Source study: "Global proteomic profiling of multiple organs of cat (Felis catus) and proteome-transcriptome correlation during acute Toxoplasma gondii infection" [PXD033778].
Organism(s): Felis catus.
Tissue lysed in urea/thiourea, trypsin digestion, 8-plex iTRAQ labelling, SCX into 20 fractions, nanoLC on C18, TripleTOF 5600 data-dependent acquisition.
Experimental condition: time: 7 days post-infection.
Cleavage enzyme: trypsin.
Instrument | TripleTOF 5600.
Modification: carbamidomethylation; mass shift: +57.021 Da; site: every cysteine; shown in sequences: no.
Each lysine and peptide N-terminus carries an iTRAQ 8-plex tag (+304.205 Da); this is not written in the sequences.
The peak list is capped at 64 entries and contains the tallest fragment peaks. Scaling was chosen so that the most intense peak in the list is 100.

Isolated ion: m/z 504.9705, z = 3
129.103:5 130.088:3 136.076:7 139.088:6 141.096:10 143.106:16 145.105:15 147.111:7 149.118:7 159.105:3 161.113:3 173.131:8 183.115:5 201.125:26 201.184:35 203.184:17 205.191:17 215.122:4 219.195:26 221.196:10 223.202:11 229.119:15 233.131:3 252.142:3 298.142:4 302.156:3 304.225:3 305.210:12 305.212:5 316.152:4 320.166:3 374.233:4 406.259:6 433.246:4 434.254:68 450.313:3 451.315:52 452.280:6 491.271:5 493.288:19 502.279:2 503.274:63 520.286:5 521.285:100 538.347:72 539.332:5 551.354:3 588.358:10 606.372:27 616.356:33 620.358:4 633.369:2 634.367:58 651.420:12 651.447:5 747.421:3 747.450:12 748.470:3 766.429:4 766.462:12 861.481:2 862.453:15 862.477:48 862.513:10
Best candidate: ESILDLSK - confident
Formula: C53[13C]14H117N15[15N]2O21; Monoisotopic mass: 1511.9020 Da; Bond coverage: 7 of 7; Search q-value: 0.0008; Protein match: LSM7 homolog, U6 small nuclear RNA and mRNA degradation associated (LSM7, A0ABI7YHN9); Location: 41-48; Species: Felis catus; Observed mass: 1511.890 Da
Identified fragments:
305.210 tag ion
406.259 a1
434.254 b1
451.315 y1
493.288 a2
503.274 b2-H2O
521.285 b2
538.347 y2
606.372 a3
616.356 b3-H2O
634.367 b3
747.450 b4
766.462 y4
862.477 b5
862.513 y5-NH3